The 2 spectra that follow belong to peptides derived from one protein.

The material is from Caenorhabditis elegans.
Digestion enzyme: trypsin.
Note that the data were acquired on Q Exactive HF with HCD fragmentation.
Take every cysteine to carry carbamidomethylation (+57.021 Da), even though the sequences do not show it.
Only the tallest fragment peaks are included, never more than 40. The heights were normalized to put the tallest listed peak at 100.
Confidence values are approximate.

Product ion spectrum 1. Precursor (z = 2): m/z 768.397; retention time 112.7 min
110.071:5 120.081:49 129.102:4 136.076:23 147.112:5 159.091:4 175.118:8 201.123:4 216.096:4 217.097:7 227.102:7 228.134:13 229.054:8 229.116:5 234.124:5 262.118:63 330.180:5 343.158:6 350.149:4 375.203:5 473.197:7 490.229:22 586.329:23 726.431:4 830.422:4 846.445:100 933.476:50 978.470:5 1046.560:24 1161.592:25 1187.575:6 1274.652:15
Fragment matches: 175.12 y1 +R; 586.33 y5; 846.45 y7 +PY; 933.48 y8 +S; 1046.56 y9 +L; 1161.59 y10 +D; 262.12 b2 +FN; 375.20 b3 +L; 490.23 b4 +D; 473.20 b4-NH3; 234.12 a2; 201.12 int(LS); 228.13 int(NL); 229.12 int(LD); 343.16 int(NLD); 120.08 Imm-F; 136.08 Imm-Y
Candidate sequences:
1. FNLDLSPYPTVNR	secure

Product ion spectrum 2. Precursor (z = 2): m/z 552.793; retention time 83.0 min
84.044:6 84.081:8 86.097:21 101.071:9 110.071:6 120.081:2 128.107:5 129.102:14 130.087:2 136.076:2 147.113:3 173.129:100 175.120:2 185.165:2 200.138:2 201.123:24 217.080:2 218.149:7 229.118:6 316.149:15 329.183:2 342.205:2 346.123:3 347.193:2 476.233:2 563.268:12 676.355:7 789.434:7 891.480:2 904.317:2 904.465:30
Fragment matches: 147.11 y1 +K; 218.15 y2 +A; 347.19 y3 +E; 476.23 y4 +E; 563.27 y5 +S; 676.36 y6 +L; 789.43 y7 +L; 904.47 y8 +D; 201.12 b2 +TV; 316.15 b3 +D; 129.10 y1-H2O; 130.09 y1-NH3; 200.14 y2-H2O; 329.18 y3-H2O; 173.13 a2; 217.08 int(SE); 229.12 int(DL); 342.21 int(DLL); 346.12 int(SEE); 84.04 Imm-E-H2O; 84.08 Imm-K-NH3; 86.10 Imm-L/I
Candidate sequences:
1. TVDLLSEEAK	secure

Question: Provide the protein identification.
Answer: Probable maleylacetoacetate isomerase (gst-42, Q18938).

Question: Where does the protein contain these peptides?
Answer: TVDLLSEEAK (35-44), FNLDLSPYPTVNR (176-188).

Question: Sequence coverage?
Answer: The protein has 214 residues and they cover 23 of them (11%).